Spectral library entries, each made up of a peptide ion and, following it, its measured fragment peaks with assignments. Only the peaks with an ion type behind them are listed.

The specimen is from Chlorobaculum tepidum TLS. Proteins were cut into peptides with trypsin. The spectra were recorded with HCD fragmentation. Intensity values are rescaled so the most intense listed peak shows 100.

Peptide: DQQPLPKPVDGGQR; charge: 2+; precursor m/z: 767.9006
m/z:183.149 rel_int:5 ion:internal PL-CO
m/z:211.144 rel_int:5 ion:internal PL
m/z:216.098 rel_int:5 ion:a2
m/z:226.082 rel_int:7 ion:b2-H2O
m/z:226.155 rel_int:27 ion:internal PK
m/z:227.066 rel_int:7 ion:b2-NH3
m/z:244.093 rel_int:39 ion:b2
m/z:312.155 rel_int:4 ion:internal PVD
m/z:339.203 rel_int:5 ion:internal QPL
m/z:355.126 rel_int:8 ion:b3-NH3
m/z:372.151 rel_int:23 ion:b3
m/z:417.220 rel_int:52 ion:y4
m/z:452.179 rel_int:5 ion:b4-NH3
m/z:469.204 rel_int:9 ion:b4
m/z:477.262 rel_int:12 ion:y9++
m/z:532.246 rel_int:7 ion:y5
m/z:582.332 rel_int:11 ion:y11++
m/z:637.356 rel_int:7 ion:y12-H2O++
m/z:637.843 rel_int:6 ion:y12-NH3++
m/z:701.876 rel_int:5 ion:y13-NH3++
m/z:711.344 rel_int:6 ion:y7-NH3
m/z:728.369 rel_int:64 ion:y7
m/z:759.390 rel_int:6 ion:precursor-NH3++
m/z:856.469 rel_int:5 ion:y8
m/z:953.515 rel_int:100 ion:y9
m/z:1066.599 rel_int:7 ion:y10
m/z:1118.580 rel_int:7 ion:b10
m/z:1163.652 rel_int:72 ion:y11
m/z:1274.687 rel_int:6 ion:y12-NH3
Reliability: 0.99

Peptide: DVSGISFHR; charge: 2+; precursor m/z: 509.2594
m/z:187.108 rel_int:100 ion:a2
m/z:201.123 rel_int:2 ion:internal IS
m/z:215.103 rel_int:25 ion:b2
m/z:226.119 rel_int:2 ion:internal VSG-H2O
m/z:244.129 rel_int:2 ion:internal VSG
m/z:258.145 rel_int:3 ion:internal SGI
m/z:284.124 rel_int:2 ion:b3-H2O
m/z:295.151 rel_int:4 ion:y2-NH3
m/z:302.135 rel_int:3 ion:b3
m/z:312.178 rel_int:6 ion:y2
m/z:330.185 rel_int:3 ion:y5++
m/z:341.146 rel_int:7 ion:b4-H2O
m/z:358.694 rel_int:2 ion:y6++
m/z:359.157 rel_int:3 ion:b4
m/z:393.207 rel_int:3 ion:y7-H2O++
m/z:402.212 rel_int:13 ion:y7++
m/z:459.246 rel_int:8 ion:y3
m/z:546.279 rel_int:45 ion:y4
m/z:659.363 rel_int:9 ion:y5
m/z:716.384 rel_int:27 ion:y6
m/z:785.405 rel_int:6 ion:y7-H2O
m/z:786.392 rel_int:7 ion:y7-NH3
m/z:803.415 rel_int:91 ion:y7
Reliability: 0.99